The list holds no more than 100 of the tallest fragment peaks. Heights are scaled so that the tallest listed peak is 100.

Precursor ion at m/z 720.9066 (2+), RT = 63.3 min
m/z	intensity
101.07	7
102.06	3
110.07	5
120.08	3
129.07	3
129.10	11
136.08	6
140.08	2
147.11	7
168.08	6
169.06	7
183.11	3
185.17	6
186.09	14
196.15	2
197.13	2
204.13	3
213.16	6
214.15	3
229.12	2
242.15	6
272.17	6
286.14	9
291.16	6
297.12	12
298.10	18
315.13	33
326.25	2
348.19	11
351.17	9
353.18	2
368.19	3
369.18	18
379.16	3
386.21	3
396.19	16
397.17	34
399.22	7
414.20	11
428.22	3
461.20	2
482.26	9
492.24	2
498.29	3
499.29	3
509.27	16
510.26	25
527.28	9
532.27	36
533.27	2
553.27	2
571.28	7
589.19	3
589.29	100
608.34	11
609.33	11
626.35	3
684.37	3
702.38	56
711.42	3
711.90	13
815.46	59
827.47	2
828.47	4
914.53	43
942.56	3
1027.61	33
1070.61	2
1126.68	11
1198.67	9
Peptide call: QGEVLVIIGPSGSGK
Chance of being right: 99%
Monoisotopic mass: 1439.7984 Da | Error: +0.2 ppm | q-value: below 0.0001 | Organism: Streptococcus mutans | Order taken from the database: Q1-G2, P10-S11
Assignments: 147.11: y1 | 204.13: y2 | 291.16: y3 | 348.19: y4 | 532.27: y6 | 589.29: y7 | 702.38: y8 | 815.46: y9 | 914.53: y10 | 1027.61: y11 | 1126.68: y12 | 186.09: b2 | 315.13: b3 | 414.20: b4 | 527.28: b5 | 626.35: b6 | 129.10: y1-H2O | 571.28: y7-H2O | 684.37: y8-H2O | 168.08: b2-H2O | 169.06: b2-NH3 | 297.12: b3-H2O | 298.10: b3-NH3 | 396.19: b4-H2O | 397.17: b4-NH3 | 509.27: b5-H2O | 510.26: b5-NH3 | 608.34: b6-H2O | 609.33: b6-NH3 | 101.07: a1 | 499.29: a5 | 711.90: parent-H2O++ | 185.17: internal-VL-CO | 213.16: internal-VL | 229.12: internal-EV | 286.14: internal-GEV | 399.22: internal-GEVL | 102.06: immonium E

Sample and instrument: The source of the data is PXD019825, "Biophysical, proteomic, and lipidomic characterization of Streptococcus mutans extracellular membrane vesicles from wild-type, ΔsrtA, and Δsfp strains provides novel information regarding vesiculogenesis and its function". Species sampled: Streptococcus mutans serotype C. Experimental condition: material: cytoplasmic membrane; medium: Terleckyj defined medium; genotype: sfp deletion. The proteins underwent trypsin digestion. Measurements were performed with Q Exactive HF as the instrument.